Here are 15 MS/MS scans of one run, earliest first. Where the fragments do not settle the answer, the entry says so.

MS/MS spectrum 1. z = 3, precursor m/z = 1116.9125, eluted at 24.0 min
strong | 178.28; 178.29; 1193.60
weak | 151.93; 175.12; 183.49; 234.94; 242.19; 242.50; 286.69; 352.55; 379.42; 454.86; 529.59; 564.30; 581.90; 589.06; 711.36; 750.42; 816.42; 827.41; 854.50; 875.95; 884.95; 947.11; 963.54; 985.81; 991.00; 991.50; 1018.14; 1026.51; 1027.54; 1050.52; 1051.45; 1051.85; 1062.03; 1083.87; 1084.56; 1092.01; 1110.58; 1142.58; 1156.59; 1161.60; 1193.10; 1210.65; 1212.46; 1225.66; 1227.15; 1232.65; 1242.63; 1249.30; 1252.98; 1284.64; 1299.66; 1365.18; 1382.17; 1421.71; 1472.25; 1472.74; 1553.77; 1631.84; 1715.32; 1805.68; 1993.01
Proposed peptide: KLYTLMNVYVAAPDHPIHQEPEPLSEVTR as its M+1 isotope 0.98
Cleavages seen: 16 of 28
Species: Escherichia coli
Interpreted peaks: y1 175.12, y9 1027.54, y10 1156.59, y11 1284.64, y12 1421.71, y12^2+ 711.36, y14 1631.84, y14^2+ 816.42, y15^2+ 884.95, y17^2+ 991.00, y18^2+ 1026.51, y19^2+ 1062.03, y21^2+ 1193.10, y22^2+ 1242.63, y23^2+ 1299.66, y24^2+ 1365.18, y26^2+ 1472.25, y27^2+ 1553.77, b2 242.19, b6 750.42, b8 963.54, b10 1225.66, y15-H2O^2+ 875.95, precursor-H2O^3+ 1110.58, y17^2+ 13C 991.50, y21^2+ 13C 1193.60, y26^2+ 13C 1472.74

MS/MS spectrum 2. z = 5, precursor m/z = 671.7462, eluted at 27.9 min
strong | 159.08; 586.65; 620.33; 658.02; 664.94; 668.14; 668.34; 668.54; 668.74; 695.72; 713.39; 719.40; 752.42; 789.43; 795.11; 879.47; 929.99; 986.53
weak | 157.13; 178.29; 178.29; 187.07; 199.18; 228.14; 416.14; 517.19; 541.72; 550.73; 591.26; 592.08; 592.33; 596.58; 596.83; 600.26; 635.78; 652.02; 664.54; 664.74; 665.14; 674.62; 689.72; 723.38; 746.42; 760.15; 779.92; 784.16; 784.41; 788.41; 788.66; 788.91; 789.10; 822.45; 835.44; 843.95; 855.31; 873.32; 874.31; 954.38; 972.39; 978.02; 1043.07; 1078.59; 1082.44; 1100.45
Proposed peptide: DANDTGS[-18.0106]TEVQVALLTAQINHLQGHFAEHKK 0.15; alternatively DANDTGST[-18.0106]EVQVALLTAQINHLQGHFAEHKK 0.10; alternatively DANDTGSTE[-18.0106]VQVALLTAQINHLQGHFAEHKK 0.10
Interpreted peaks for the leading candidate: y12^2+ 723.38, y13^2+ 779.92, y14^2+ 843.95, y15^2+ 879.47, y15^3+ 586.65, y16^2+ 929.99, y16^3+ 620.33, y17^2+ 986.53, y17^3+ 658.02, y18^2+ 1043.07, y18^3+ 695.72, y19^2+ 1078.59, y19^3+ 719.40, y20^3+ 752.42, y21^3+ 795.11, b2 187.07, b4 416.14, b5 517.19, b9 873.32, b10 972.39, b11 1100.45, y14-NH3^2+ 835.44, y17-NH3^2+ 978.02, b9-H2O 855.31, b10-H2O 954.38, b11-H2O 1082.44, a2 159.08, precursor-H2O^5+ 668.14, precursor-NH3^5+ 668.34, VQ internal 228.14, precursor-NH3^5+ 13C 668.54, precursor-NH3^5+ 13C2 668.74

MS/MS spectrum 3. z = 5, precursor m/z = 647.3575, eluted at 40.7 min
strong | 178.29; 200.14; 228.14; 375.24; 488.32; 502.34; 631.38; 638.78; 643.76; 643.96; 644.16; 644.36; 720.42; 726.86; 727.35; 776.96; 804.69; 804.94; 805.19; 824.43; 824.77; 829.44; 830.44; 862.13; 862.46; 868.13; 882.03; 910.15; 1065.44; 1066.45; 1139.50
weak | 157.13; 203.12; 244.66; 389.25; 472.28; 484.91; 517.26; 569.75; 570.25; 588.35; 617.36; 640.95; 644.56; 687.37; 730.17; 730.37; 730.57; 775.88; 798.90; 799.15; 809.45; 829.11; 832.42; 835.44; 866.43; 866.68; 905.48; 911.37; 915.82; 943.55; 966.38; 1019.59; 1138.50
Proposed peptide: none found

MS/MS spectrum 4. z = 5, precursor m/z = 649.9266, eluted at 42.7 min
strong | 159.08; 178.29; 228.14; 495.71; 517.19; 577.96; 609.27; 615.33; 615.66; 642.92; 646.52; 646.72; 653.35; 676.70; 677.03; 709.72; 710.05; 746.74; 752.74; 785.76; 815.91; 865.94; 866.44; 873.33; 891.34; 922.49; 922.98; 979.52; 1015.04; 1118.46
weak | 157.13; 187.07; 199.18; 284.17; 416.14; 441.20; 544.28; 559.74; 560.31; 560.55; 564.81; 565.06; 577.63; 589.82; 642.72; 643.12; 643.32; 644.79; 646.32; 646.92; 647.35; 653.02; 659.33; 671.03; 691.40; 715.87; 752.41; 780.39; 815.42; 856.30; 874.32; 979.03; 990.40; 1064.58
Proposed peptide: DANDTGSTEVQVALLTAQ[+0.9840]INHLQGHFAEHK 0.90
Error: +6.7 ppm
Cleavages seen: 15 of 29
Species: Escherichia coli
Interpreted peaks: y2 284.17, y11^2+ 659.33, y12^2+ 715.87, y13^2+ 780.39, y14^2+ 815.91, y14^3+ 544.28, y15^2+ 866.44, y15^3+ 577.96, y16^2+ 922.98, y16^3+ 615.66, y17^2+ 979.52, y17^3+ 653.35, y18^2+ 1015.04, y18^3+ 677.03, y19^2+ 1064.58, y19^3+ 710.05, y20^3+ 752.74, y21^3+ 785.76, b2 187.07, b4 416.14, b5 517.19, b9 891.34, b10 990.40, b11 1118.46, b9-H2O 873.33, b9-NH3 874.32, a2 159.08, precursor-H2O^5+ 646.32, precursor-NH3^5+ 646.52, VQ internal 228.14, precursor-NH3^5+ 13C 646.72, precursor-NH3^5+ 13C2 646.92

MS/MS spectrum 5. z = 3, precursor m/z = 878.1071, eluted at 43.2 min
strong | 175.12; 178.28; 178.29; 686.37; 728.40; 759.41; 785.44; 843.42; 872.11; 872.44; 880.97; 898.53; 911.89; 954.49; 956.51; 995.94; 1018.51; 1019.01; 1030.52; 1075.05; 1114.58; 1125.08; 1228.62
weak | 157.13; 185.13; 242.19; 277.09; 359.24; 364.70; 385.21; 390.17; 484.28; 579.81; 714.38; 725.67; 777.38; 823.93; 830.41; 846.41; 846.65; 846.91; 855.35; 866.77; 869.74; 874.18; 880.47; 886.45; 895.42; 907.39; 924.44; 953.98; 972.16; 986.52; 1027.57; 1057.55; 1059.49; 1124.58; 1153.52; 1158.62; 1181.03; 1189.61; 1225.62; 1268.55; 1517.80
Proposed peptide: TDLDKLVIEM[+15.9949]ETNGTIDPE[+14.0157]EAIR 0.45; alternatively TDLDKLVIEM[+15.9949]ETNGTIDPEE[+14.0157]AIR 0.45
Species: Escherichia coli
Interpreted peaks for the leading candidate: y1 175.12, y3 359.24, y6 728.40, y6^2+ 364.70, y7 843.42, y8 956.51, y9 1057.55, y10 1114.58, y11 1228.62, y16^2+ 924.44, y18^2+ 1030.52, b6 686.37, b7 785.44, b8 898.53, b9 1027.57, b16-H2O^2+ 886.45, precursor-H2O^3+ 872.11, precursor-NH3^3+ 872.44, AI-CO internal 157.13, AI internal 185.13, KL internal 242.19, EM[+15.9949] internal 277.09, IEM[+15.9949] internal 390.17

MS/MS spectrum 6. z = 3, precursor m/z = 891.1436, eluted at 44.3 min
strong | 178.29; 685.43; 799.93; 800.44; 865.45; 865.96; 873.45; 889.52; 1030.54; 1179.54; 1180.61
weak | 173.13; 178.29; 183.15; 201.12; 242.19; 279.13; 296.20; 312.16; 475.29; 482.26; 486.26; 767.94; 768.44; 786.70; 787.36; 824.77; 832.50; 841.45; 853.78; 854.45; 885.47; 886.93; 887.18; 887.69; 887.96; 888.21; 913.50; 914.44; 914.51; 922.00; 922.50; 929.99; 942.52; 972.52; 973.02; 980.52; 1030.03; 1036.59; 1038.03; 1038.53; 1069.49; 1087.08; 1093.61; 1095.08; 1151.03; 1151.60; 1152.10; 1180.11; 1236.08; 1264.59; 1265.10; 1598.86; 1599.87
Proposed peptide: unknown

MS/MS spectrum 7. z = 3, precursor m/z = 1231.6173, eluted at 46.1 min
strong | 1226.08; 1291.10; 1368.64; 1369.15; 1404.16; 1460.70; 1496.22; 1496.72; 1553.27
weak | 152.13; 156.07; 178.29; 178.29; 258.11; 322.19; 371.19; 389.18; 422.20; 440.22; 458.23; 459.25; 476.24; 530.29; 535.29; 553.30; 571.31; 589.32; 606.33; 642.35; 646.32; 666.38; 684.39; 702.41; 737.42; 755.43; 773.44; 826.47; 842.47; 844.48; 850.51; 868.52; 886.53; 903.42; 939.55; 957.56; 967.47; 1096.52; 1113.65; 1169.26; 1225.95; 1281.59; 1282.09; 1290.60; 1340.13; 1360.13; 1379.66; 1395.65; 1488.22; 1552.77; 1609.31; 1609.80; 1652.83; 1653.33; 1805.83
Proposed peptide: TSSLSILAIAGVEPYQEKPGEE[+14.0157]YMNEAQLAHFR 0.45; alternatively TSSLSILAIAGVEPYQEKPGE[+14.0157]EYMNEAQLAHFR 0.40
Species: Escherichia coli
Interpreted peaks for the leading candidate: y2 322.19, y3 459.25, y4 530.29, y7 842.47, y11 1379.66, y15 1805.83, y15^2+ 903.42, y16^2+ 967.47, y20^2+ 1226.08, y21^2+ 1290.60, y22^2+ 1340.13, y23^2+ 1368.64, y24^2+ 1404.16, y25^2+ 1460.70, y26^2+ 1496.22, y27^2+ 1552.77, y28^2+ 1609.31, y29^2+ 1652.83, b5 476.24, b6 589.32, b7 702.41, b8 773.44, b9 886.53, b10 957.56, b12 1113.65, y21-H2O^2+ 1281.59, y21-NH3^2+ 1282.09, y23-NH3^2+ 1360.13, y24-NH3^2+ 1395.65, b3-H2O 258.11, b4-H2O 371.19, b5-H2O 458.23, b6-H2O 571.31, b7-H2O 684.39, b8-H2O 755.43, b9-H2O 868.52, b10-H2O 939.55, precursor-NH3^3+ 1225.95, PYQ internal 389.18, PYQEK internal 646.32, y21^2+ 13C 1291.10, y23^2+ 13C 1369.15, y26^2+ 13C 1496.72, y27^2+ 13C 1553.27, y28^2+ 13C 1609.80, y29^2+ 13C 1653.33

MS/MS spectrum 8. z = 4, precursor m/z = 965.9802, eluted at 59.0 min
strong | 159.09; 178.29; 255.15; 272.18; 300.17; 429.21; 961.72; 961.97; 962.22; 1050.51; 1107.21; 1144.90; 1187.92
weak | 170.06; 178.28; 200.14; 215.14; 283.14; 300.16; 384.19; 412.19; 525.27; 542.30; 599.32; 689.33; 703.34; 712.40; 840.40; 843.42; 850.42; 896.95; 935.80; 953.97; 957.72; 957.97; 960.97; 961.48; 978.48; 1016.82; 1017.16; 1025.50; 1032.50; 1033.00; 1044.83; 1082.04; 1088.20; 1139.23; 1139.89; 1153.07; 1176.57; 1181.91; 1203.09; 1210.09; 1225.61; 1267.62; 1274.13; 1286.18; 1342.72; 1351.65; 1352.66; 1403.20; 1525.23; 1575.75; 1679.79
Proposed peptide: WLELGLTDEEKQNQLE[+14.0157]QLAEQYDELKHE[+14.0157]FEK 0.10; alternatively WLELGLTDEEKQNQLE[+14.0157]QLAEQYDELKHEFE[+14.0157]K 0.10; alternatively WLELGLTDEEKQNQLE[+14.0157]QLAEQYDE[+14.0157]LKHEFEK 0.10; alternatively WLELGLTDE[+14.0157]EKQNQLEQLAEQYDELKHE[+14.0157]FEK 0.05
Interpreted peaks for the leading candidate: y5 703.34, y10 1351.65, y13 1679.79, y13^2+ 840.40, y14^2+ 896.95, y15^2+ 960.97, y16^2+ 1032.50, y18^2+ 1153.07, y19^2+ 1210.09, y20^2+ 1274.13, y23^3+ 978.48, y24^3+ 1016.82, y25^3+ 1050.51, y26^3+ 1088.20, y27^3+ 1107.21, y28^3+ 1144.90, y29^3+ 1187.92, y30^3+ 1225.61, b2 300.17, b3 429.21, b4 542.30, b5 599.32, b6 712.40, b16-H2O^2+ 961.97, a2 272.18, precursor-H2O^4+ 961.48, precursor-NH3^4+ 961.72, LT internal 215.14, ELG internal 300.16, imm. W 159.09, y24^3+ 13C 1017.16, y16^2+ 13C 1033.00, y10 13C 1352.66

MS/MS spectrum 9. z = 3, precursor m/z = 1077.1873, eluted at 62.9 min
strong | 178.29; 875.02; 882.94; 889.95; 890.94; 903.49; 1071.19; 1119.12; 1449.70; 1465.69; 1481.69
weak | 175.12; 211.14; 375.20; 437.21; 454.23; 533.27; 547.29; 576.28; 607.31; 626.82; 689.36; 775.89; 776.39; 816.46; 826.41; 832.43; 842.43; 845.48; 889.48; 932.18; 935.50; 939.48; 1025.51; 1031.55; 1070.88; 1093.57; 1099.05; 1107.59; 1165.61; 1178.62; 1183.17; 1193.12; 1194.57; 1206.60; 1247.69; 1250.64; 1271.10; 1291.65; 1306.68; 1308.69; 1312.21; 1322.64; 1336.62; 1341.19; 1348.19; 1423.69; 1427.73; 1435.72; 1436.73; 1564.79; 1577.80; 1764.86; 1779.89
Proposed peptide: DIKEQEVYM[+15.9949]GE[+14.0157]IPLMTDNGTFVINGTER 0.25; alternatively DIKEQEVYMGE[+14.0157]IPLM[+15.9949]TDNGTFVINGTER 0.15
Interpreted peaks for the leading candidate: y1 175.12, y5 576.28, y6 689.36, y8 935.50, y10 1093.57, y10^2+ 547.29, y12 1322.64, y13 1423.69, y16 1764.86, y16^2+ 882.94, y17^2+ 939.48, y21^2+ 1194.57, b7 842.43, b12 1465.69, b22^2+ 1271.10, precursor-H2O^3+ 1071.19

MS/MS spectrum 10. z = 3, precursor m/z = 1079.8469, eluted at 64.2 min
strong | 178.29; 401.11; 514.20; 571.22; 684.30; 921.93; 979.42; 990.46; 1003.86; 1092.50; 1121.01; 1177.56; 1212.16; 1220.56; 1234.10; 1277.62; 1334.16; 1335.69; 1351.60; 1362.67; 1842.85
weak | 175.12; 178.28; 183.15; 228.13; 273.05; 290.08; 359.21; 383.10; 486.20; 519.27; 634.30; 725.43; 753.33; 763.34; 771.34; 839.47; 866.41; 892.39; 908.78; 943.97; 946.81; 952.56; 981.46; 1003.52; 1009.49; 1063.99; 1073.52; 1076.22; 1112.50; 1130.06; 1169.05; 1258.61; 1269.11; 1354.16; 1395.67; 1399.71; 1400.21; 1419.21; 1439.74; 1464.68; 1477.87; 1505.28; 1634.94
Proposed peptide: C[+39.9949]EQLGLSLLNFHPGSHLMQISEEDC[+57.0215]LAR 0.75
Interpreted peaks: y1 175.12, y4 519.27, y5 634.30, y6 763.34, y7 892.39, y8 979.42, y9 1092.50, y10 1220.56, y11 1351.60, y12 1464.68, y16 1842.85, y16^2+ 921.93, y17^2+ 990.46, y18^2+ 1063.99, y19^2+ 1121.01, y20^2+ 1177.56, y21^2+ 1234.10, y22^2+ 1277.62, y23^2+ 1334.16, y24^2+ 1362.67, y25^2+ 1419.21, b2 273.05, b3 401.11, b4 514.20, b5 571.22, b6 684.30, b7 771.34, b11 1258.61, b12 1395.67, b17^2+ 943.97, b18^2+ 1009.49, b19^2+ 1073.52, b20^2+ 1130.06, y17-H2O^2+ 981.46, y19-NH3^2+ 1112.50, y20-NH3^2+ 1169.05, y22-NH3^2+ 1269.11, y24-NH3^2+ 1354.16, b3-H2O 383.10, b7-H2O 753.33, b8-H2O 866.41, a4 486.20, LN internal 228.13

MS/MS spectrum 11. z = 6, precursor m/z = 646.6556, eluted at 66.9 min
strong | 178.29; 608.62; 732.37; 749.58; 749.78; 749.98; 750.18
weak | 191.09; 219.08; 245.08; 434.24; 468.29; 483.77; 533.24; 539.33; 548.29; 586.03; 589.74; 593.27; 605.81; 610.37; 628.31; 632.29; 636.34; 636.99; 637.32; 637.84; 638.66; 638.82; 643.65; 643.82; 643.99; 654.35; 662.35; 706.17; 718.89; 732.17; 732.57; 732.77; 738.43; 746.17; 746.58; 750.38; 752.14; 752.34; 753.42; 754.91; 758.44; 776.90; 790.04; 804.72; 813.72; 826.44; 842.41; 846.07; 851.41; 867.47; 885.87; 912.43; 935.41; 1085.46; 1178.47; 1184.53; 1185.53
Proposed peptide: MSMGHEVVGHWFNEEVKE[+14.0157]NLALLDEVEQAAHALK 0.75; alternatively MSMGHEVVGHWFNEEVK[+14.0157]ENLALLDEVEQAAHALK 0.10
Species: Escherichia coli
Interpreted peaks for the leading candidate: y4 468.29, y5 539.33, y6 610.37, y7 738.43, y8 867.47, y8^2+ 434.24, y9^2+ 483.77, y10^2+ 548.29, y11^2+ 605.81, y12^2+ 662.35, y13^2+ 718.89, y22^3+ 826.44, b2 219.08, b10^2+ 533.24, b15^2+ 885.87, b16^2+ 935.41, b19^3+ 752.34, b20^3+ 790.04, b21^3+ 813.72, b22^3+ 851.41, a2 191.09, precursor-H2O^6+ 643.65, precursor-NH3^6+ 643.82, precursor-NH3^6+ 13C 643.99

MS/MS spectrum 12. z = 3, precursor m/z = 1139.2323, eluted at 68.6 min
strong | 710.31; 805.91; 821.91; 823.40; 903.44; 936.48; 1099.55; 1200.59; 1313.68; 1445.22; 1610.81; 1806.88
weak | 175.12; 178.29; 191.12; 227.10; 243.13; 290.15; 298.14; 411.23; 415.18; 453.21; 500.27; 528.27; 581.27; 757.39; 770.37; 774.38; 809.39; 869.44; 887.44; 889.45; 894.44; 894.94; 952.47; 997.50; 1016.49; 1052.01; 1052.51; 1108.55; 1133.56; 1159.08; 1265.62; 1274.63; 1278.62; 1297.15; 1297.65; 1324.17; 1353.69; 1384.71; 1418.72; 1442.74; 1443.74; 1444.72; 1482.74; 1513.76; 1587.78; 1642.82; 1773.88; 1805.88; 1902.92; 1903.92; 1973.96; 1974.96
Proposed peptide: RIEDGINQVQCSVAEYPEAITYLLEQYDR 0.90
Error: +10.2 ppm
Cleavages seen: 16 of 28
Species: Escherichia coli
Interpreted peaks: y1 175.12, y2 290.15, y3 453.21, y4 581.27, y5 710.31, y6 823.40, y7 936.48, y8 1099.55, y9 1200.59, y10 1313.68, y11 1384.71, y12^2+ 757.39, y13 1610.81, y13^2+ 805.91, y14 1773.88, y14^2+ 887.44, y16 1973.96, b14 1513.76, b17 1902.92, b20^2+ 1108.55, b21^2+ 1159.08, b24^2+ 1353.69, PE internal 227.10, IE internal 243.13, PEA internal 298.14, PEAI internal 411.23, IEDG internal 415.18, b17 13C 1903.92, y16 13C 1974.96

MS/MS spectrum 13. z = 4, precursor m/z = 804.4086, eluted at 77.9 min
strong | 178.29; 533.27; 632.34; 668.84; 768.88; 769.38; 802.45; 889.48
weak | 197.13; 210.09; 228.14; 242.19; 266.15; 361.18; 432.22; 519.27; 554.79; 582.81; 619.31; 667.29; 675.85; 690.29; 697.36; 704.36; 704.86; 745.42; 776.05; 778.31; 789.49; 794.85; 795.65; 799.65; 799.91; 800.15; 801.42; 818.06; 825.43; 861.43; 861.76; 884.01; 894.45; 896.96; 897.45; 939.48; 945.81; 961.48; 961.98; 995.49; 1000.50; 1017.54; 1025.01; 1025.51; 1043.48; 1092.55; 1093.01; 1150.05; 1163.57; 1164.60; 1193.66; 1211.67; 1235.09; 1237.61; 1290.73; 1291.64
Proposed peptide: no reliable match

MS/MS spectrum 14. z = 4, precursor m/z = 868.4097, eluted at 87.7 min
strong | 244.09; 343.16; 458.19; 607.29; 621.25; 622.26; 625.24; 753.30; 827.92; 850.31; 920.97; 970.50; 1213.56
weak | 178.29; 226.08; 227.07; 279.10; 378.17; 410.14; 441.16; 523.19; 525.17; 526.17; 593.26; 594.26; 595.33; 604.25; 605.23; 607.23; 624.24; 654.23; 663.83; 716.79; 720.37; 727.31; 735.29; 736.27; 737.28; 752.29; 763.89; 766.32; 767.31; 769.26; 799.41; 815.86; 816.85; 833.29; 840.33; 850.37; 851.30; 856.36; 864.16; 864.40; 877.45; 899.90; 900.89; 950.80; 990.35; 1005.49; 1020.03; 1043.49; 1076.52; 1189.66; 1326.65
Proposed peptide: DQVDYMDVSTQQVVSVGASLIPFLEHDDANR plus a sodium ion in place of a proton (+21.982 Da), site not determined 0.90
Species: Escherichia coli
Interpreted peaks: y6 727.31, y7 856.36, y10 1213.56, y10^2+ 607.29, y11 1326.65, y11^2+ 663.83, y12^2+ 720.37, y13^2+ 763.89, y14^2+ 799.41, y15^2+ 827.92, y16^2+ 877.45, y17^2+ 920.97, y18^2+ 970.50, y19^2+ 1020.03, y26^3+ 950.80, y28^3+ 1043.49, y29^3+ 1076.52, b2 244.09, b3 343.16, b4 458.19, b5 621.25, b6 752.29, b2-H2O 226.08, b2-NH3 227.07, b4-NH3 441.16, a5 593.26, precursor-NH3^4+ 864.16, DY internal 279.10, VDY internal 378.17, DYM internal 410.14, precursor-NH3^4+ 13C 864.40

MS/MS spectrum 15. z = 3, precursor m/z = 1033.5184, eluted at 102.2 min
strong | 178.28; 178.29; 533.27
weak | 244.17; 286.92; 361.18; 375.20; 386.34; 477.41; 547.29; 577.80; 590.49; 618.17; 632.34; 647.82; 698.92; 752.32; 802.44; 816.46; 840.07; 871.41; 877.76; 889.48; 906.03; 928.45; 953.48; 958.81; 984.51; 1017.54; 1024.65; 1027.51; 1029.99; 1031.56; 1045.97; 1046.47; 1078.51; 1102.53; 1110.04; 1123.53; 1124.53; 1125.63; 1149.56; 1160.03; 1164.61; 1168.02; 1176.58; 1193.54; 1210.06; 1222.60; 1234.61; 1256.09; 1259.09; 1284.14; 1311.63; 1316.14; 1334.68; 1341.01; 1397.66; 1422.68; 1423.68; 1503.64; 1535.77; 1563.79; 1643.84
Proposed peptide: HE[+14.0157]IISEAEAEVAEIQE[+14.0157]QFQSGLVTAGER 0.10; alternatively HEIISE[+14.0157]AEAEVAEIQE[+14.0157]QFQSGLVTAGER 0.10; alternatively HEIISEAE[+14.0157]AEVAEIQE[+14.0157]QFQSGLVTAGER 0.10; alternatively HEIISEAEAE[+14.0157]VAEIQE[+14.0157]QFQSGLVTAGER 0.10
Interpreted peaks for the leading candidate: y3 361.18, y5 533.27, y6 632.34, y8 802.44, y9 889.48, y10 1017.54, y11 1164.61, y14 1563.79, b10 1123.53, b11 1222.60, b13 1422.68, b14 1535.77, precursor-H2O^3+ 1027.51, b10 13C 1124.53, b13 13C 1423.68

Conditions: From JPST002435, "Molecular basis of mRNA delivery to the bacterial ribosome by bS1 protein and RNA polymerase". The sample was prepared from Escherichia coli. The sample: fraction: peptide SEC fraction 6. Protein digestion was performed with trypsin. MS/MS on Orbitrap Fusion Lumos, fragmentation by HCD.